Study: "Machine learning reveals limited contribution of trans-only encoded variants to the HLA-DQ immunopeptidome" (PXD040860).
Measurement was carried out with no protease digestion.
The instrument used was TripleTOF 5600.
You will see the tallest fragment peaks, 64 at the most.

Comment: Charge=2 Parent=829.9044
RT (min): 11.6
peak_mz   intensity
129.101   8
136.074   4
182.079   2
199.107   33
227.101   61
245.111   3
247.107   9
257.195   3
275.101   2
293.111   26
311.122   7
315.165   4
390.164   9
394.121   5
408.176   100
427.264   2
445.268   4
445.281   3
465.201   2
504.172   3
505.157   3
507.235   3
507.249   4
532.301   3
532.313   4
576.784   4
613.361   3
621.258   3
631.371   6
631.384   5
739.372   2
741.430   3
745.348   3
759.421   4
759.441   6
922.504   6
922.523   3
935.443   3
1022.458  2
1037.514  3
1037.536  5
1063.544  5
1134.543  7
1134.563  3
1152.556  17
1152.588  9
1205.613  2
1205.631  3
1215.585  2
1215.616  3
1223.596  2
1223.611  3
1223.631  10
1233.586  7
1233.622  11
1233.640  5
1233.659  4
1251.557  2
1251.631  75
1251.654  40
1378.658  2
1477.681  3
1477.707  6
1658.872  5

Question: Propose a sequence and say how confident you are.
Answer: STKKSVQYDDVPEY
Estimated probability: 99%

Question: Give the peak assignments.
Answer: 136.074 immonium Y, 182.079 y1, 293.111 y2-H2O, 311.122 y2, 390.164 y3-H2O, 408.176 y3, 427.264 b4-H2O, 445.281 b4, 507.249 y4, 532.313 b5, 576.784 b10++, 613.361 b6-H2O, 631.371 b6, 739.372 b13++, 741.430 b7-H2O, 759.441 b7, 922.504 b8, 1037.536 b9, 1134.543 b10-H2O, 1152.556 b10, 1223.631 a11, 1233.622 b11-H2O, 1251.631 b11, 1477.707 b13

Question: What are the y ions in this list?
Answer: y1, y2, y3 and y4.

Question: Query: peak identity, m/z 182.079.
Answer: At m/z 182.079 the ion is y1, which denotes the last residue (Y), charge 1+.